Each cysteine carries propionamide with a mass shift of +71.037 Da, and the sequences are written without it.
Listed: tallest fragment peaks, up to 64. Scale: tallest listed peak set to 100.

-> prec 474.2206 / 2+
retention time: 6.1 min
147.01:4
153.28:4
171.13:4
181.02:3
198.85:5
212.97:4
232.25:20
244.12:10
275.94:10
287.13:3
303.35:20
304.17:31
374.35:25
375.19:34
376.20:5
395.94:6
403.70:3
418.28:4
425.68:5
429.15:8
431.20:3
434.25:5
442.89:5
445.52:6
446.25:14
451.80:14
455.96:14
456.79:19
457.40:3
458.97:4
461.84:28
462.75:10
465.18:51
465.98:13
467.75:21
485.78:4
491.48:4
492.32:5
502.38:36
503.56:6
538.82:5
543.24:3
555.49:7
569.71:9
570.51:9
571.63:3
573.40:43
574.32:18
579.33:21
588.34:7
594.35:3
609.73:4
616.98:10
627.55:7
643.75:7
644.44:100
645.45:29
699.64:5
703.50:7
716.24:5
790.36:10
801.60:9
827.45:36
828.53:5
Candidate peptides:
* CEAAQAAGR (99%)
Molecular formula: C36H62N14O14S
Precursor mass error: -2.5 ppm
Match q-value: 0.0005
From protein: Acetyl-CoA acetyltransferase (CPZ25_015195, A0A4V1GMA6)
Location: 187-195
Measured neutral mass: 946.427 Da
Order not shown by the fragments: C1-E2, G8-R9
Explained peaks:
147.01:4 unknown
153.28:4 unknown
171.13:4 unknown
181.02:3 unknown
198.85:5 unknown
212.97:4 unknown
232.25:20 y_2+
244.12:10 unknown
275.94:10 unknown
287.13:3 unknown
303.35:20 y_3+
304.17:31 b_2+
374.35:25 y_4+
375.19:34 b_3+
376.20:5 b_3+ M+1
395.94:6 unknown
403.70:3 unknown
418.28:4 a_4+
425.68:5 unknown
429.15:8 unknown
431.20:3 unknown
434.25:5 unknown
442.89:5 unknown
445.52:6 unknown
446.25:14 b_4+
451.80:14 unknown
455.96:14 unknown
456.79:19 unknown
457.40:3 unknown
458.97:4 unknown
461.84:28 unknown
462.75:10 unknown
465.18:51 parent-H2O++
465.98:13 unknown
467.75:21 unknown
485.78:4 unknown
491.48:4 unknown
492.32:5 unknown
502.38:36 y_5+
503.56:6 y_5+ M+1
538.82:5 unknown
543.24:3 unknown
555.49:7 unknown
569.71:9 unknown
570.51:9 unknown
571.63:3 unknown
573.40:43 y_6+
574.32:18 b_5+
579.33:21 unknown
588.34:7 unknown
594.35:3 unknown
609.73:4 unknown
616.98:10 unknown
627.55:7 unknown
643.75:7 unknown
644.44:100 y_7+
645.45:29 unknown
699.64:5 unknown
703.50:7 unknown
716.24:5 unknown
790.36:10 unknown
801.60:9 unknown
827.45:36 unknown
828.53:5 unknown

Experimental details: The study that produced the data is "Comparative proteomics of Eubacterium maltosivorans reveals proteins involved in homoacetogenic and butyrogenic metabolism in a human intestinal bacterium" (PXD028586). The sample was taken from Eubacterium maltosivorans. Sample conditions: material: cells; time: late exponential phase. The protease here was trypsin. Run on LTQ Orbitrap, fragmented with CID. Fragment m/z values are accurate only to about 0.5.